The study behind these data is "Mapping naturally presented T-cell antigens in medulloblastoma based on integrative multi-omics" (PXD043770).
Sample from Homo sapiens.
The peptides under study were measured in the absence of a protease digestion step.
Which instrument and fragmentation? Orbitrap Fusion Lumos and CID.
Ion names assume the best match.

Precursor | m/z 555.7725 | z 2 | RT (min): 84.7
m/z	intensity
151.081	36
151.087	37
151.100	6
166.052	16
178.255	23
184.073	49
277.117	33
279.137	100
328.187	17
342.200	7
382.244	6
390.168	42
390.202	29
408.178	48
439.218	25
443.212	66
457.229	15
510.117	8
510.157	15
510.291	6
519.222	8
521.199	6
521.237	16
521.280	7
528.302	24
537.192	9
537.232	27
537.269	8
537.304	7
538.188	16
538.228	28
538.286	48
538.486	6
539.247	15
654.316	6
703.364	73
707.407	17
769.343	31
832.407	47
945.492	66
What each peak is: 166.052 y1+, 279.137 y2+, 408.178 y3+, 654.316 y5+, 769.343 y6+, 342.200 b3+, 457.229 b4+, 703.364 b6+, 832.407 b7+, 945.492 b8+, 390.168 y3-H2O+, 537.232 y4-H2O+, 439.218 b4-H2O+, 538.286 b5-H2O+, 277.117 FE internal, 328.187 VID internal, 390.202 FEI internal
Suggested sequence: EVIDVFEIM[Oxidation]
Conf.: 99%
Not ruled out: none
PTMs: oxidation on M9 | Elemental formula: C50H79N9O17S | Calculated mass: 1109.5315 Da | Bond coverage: 5 of 8 | From protein: Mitochondrial ribonuclease P catalytic subunit (PRORP, O15091) | Protein positions: 193-201 | Observed mass: 1109.530 Da